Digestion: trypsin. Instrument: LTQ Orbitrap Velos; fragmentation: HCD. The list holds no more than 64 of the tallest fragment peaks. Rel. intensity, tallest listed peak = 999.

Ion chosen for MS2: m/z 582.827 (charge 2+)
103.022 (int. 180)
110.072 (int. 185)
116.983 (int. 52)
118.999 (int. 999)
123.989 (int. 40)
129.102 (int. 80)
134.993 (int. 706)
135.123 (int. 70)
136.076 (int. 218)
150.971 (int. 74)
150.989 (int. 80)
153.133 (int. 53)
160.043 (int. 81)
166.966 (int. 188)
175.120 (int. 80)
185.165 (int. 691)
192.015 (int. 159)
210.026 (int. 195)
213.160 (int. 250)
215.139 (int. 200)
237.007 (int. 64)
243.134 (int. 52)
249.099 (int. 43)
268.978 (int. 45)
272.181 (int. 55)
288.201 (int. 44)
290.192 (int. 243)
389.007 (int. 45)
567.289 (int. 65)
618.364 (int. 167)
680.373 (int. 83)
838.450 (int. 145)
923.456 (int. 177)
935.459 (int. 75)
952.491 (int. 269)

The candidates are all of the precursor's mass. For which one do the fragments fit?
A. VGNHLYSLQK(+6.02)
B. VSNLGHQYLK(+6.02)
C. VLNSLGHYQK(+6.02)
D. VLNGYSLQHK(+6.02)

D, i.e. VLNGYSLQHK(+6.02).

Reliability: 99%
Explained peaks:
imm H	110.072
y1-H2O	135.123
imm Y	136.076
y1	153.133
a2	185.165
b2	213.160
y2-H2O	272.181
y2	290.192
y5	618.364
y7	838.450
y8-NH3	935.459
y8	952.491